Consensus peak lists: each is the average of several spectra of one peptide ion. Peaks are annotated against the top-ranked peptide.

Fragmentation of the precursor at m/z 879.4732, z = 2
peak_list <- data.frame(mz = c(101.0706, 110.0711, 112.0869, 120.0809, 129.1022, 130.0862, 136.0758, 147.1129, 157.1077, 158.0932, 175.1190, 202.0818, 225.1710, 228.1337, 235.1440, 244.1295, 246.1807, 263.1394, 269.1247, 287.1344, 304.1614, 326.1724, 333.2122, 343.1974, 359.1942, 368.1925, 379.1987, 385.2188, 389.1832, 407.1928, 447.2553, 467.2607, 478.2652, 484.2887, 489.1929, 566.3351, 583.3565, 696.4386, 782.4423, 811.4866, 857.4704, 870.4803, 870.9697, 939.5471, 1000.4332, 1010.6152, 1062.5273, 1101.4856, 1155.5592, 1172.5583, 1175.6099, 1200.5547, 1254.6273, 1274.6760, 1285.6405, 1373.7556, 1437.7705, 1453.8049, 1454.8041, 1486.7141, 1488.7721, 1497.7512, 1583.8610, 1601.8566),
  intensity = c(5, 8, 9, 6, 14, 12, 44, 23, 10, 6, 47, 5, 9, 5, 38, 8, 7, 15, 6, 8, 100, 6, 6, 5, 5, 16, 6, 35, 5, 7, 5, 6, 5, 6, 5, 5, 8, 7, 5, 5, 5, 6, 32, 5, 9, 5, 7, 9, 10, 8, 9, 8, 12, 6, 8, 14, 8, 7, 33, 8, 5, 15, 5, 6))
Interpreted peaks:
  175.1190 y1
  304.1614 y2
  1062.5273 y9
  1175.6099 y10
  1274.6760 y11
  1373.7556 y12
  1488.7721 y13
  1601.8566 y14
  385.2188 b3
  484.2887 b4
  583.3565 b5
  696.4386 b6
  939.5471 b8
  1454.8041 b13
  1583.8610 b14
  157.1077 y1-18
  158.0932 y1-17
  287.1344 y2-17
  489.1929 y4-17
  368.1925 b3-17
  467.2607 b4-17
  566.3351 b5-17
  1437.7705 b13-17
  870.4803 parent-18^2
  870.9697 parent-17^2
  228.1337 internal-IN
  112.0869 imm R-17
Candidates:
1. RIDVVINQ[Deamidated]VTISDER, 0.65
2. RIDVVIN[Deamidated]QVTISDER, 0.30
The peaks do not settle the modification site.
From protein: L-cystine-binding protein TcyJ (tcyJ, P0AEM9)
Organism: Escherichia coli

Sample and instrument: Biological source: Escherichia coli. Ion dissociation was performed by HCD.